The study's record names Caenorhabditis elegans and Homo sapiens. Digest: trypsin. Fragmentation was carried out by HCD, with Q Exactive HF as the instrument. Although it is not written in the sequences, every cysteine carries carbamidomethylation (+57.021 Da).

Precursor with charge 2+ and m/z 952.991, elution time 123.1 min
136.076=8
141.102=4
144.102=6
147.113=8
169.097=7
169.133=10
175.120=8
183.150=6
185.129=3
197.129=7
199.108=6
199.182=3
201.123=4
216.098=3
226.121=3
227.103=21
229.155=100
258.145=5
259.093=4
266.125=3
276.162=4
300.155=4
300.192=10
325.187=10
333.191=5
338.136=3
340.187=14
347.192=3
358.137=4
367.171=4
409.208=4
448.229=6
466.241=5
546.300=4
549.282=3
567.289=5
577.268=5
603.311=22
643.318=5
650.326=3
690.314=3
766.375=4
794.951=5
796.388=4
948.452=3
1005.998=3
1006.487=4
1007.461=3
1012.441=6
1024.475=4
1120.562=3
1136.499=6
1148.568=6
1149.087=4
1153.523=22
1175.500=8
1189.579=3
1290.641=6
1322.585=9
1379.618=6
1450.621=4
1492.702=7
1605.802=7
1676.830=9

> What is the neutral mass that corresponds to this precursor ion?
1903.967 Da, from (m/z − 1.00728) × 2.

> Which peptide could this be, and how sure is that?
GAHTVTTQNNEPELLAPL
Certainty: 0.99

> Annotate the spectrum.
229.155	y2
1153.523	b11
227.103	internal EP
340.187	internal PEL
300.192	y3
1676.830	b16
169.097	internal AP
1492.702	b14
1379.618	b13
1136.499	b11-NH3
199.108	internal EP-CO
448.229	b5-H2O
567.289	b6
577.268	b11²⁺
466.241	b5
358.137	internal NNE
1024.475	b10
367.171	b4
796.388	b8
141.102	internal AP-CO
201.123	internal TV
266.125	b3
549.282	b6-H2O
185.129	internal LA
650.326	b7-H2O
690.314	b13²⁺
1007.461	b10-NH3

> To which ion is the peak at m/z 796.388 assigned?
mz=796.388; ion=b8; description=the first 8 residues (GAHTVTTQ), charge 1+